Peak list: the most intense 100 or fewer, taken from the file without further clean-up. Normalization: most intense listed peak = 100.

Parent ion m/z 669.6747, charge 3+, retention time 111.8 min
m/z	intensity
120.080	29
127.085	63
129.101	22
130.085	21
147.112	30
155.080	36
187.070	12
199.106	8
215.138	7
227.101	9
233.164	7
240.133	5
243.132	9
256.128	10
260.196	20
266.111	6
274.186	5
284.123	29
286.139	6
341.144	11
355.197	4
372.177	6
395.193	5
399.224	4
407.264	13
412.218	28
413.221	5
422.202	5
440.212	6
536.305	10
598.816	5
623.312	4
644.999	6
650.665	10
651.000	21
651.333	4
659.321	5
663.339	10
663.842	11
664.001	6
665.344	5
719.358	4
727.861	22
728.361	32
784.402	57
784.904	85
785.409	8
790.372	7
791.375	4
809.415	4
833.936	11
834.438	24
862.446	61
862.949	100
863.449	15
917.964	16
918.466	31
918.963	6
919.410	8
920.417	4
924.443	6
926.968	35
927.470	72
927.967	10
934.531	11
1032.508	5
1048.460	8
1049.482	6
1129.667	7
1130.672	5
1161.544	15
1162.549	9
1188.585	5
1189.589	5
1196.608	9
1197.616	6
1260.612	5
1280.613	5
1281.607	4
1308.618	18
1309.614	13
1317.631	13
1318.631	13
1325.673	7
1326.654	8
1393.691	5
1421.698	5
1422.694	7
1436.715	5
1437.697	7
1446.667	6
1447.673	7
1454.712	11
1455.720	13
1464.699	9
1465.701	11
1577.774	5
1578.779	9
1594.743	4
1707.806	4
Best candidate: GPEGVIEEFDRIEEFLK, very strong, 99%
Formula: C91H139N21O30
Calculated monoisotopic mass: 2005.9997 Da
Mass error: +1.3 ppm
Matched intensity: 77%
Backbone bonds with an ion: 14 of 16
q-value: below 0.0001
Source protein: Protein TIC 100 (KIW84_057159, A0A9D4X3G5)
Organism: Pisum sativum
Observed mass: 2006.002 Da
Interpreted peaks: F immonium = 120.08; a2 = 127.09; y1-H2O = 129.10; y1-NH3 = 130.09; y1 = 147.11; b2 = 155.08; internal EG = 187.07; internal PE-CO = 199.11; internal IE-CO = 215.14; internal PE = 227.10; internal IE = 243.13; a3 = 256.13; y2 = 260.20; b3-H2O = 266.11; b3 = 284.12; internal EGV = 286.14; b4 = 341.14; internal IEE = 372.18; internal EGVI = 399.22; y3 = 407.26; a5 = 412.22; a5 13C = 413.22; b5-H2O = 422.20; b5 = 440.21; y4 = 536.31; y9++ = 598.82; y16+++ = 650.67; y16+++ 13C = 651.00; y16+++ 13C2 = 651.33; y10++ = 663.34; y10++ 13C = 663.84; p-NH3+++ = 664.00; y5 = 665.34; y11++ = 727.86; y11++ 13C = 728.36; y12++ = 784.40; y12++ 13C = 784.90; y12++ 13C2 = 785.41; y13++ = 833.94; y14++ = 862.45; y14++ 13C = 862.95; y14++ 13C2 = 863.45; y15-H2O++ = 917.96; y15-H2O++ 13C = 918.47; y15-H2O++ 13C2 = 918.96; y15++ = 926.97; y15++ 13C = 927.47; y15++ 13C2 = 927.97; y7 = 934.53; y10 = 1325.67; y11-H2O = 1436.72; y11-NH3 = 1437.70; y11 = 1454.71; y11 13C = 1455.72

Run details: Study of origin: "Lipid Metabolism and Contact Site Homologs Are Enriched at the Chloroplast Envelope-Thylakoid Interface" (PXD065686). Sampled organism(s): Lathyrus oleraceus. The study asks how lipids move from the chloroplast envelope to the thylakoid membrane, testing for direct membrane contacts. Pea chloroplast membranes were split into inner envelope and thylakoid fractions and then separated on continuous sucrose gradients. Serial gradient fractions were profiled by proteomics to find proteins enriched in an intermediate-density membrane population. Experimental condition: material: chloroplast membrane fraction; extract: sucrose gradient membrane fraction, in-gel tryptic digest. Proteolysis: trypsin. The measurements were made on Orbitrap Eclipse.